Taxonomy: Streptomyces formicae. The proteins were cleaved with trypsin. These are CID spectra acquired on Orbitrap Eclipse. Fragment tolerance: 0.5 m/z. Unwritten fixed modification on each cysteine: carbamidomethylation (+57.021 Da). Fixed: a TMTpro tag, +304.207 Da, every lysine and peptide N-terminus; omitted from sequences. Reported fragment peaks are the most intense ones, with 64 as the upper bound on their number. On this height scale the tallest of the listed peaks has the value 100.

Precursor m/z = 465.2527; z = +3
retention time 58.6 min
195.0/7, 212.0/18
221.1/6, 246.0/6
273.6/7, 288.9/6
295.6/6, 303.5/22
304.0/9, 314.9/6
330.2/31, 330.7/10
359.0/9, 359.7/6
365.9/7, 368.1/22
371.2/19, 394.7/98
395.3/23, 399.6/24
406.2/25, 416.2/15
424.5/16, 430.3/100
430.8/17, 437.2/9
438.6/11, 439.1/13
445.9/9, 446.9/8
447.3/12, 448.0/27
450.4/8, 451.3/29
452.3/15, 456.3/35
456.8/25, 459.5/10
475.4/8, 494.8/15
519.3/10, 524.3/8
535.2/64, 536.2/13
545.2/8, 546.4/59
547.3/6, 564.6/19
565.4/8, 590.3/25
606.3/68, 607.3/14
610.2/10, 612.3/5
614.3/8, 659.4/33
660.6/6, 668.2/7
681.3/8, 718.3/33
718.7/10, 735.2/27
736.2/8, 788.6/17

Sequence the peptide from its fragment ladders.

The precursor's neutral mass is 1392.736 Da, given m/z 465.2527 and charge 3+.

y series | from C-terminus | start H2O + H+ (19.018):
y2 246.0: +227.0 = possibly A + R, or L/I + N, or Q + V
y3 406.2: +160.2 = C(+57.02)
y4 535.2: +129.0 = E
y5 606.3: +71.1 = A
y6 735.2: +128.9 = E
From the last y ion up to MH+: 658.5 = a gap, not read here

Start at 1.007 (a proton) and follow the b series from the N-terminus:
b2 475.4: +474.4 = possibly A + V, or G + L/I, after taking off the terminal +304.21
b3 546.4: +71.0 = A
b4 659.4: +113.0 = L/I
b5 788.6: +129.2 = E

What the steps support is {474.4}ALEAEC{227.0}; they leave the rest open. L is written for L/I.

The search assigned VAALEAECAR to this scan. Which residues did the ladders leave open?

474.4 = (tmtpro)-VA (calculated 474.313)
227.0 = AR (calculated 227.138)
Whole peptide: calculated 1392.736 Da, measured 1392.736.

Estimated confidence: 99%
Peak labels:
* 246.0 = y2 +AR
* 406.2 = y3 +C
* 535.2 = y4 +E
* 606.3 = y5 +A
* 303.5 = y5^2+
* 735.2 = y6 +E
* 368.1 = y6^2+
* 475.4 = b2 +VA
* 546.4 = b3 +A
* 659.4 = b4 +L
* 788.6 = b5 +E
* 394.7 = b5^2+
* 430.3 = b6^2+ +A
* 494.8 = b7^2+ +E
* 610.2 = b9^2+ +CA
* 447.3 = a2
* 536.2 = y4 13C
* 547.3 = b3 13C
* 607.3 = y5 13C
* 736.2 = y6 13C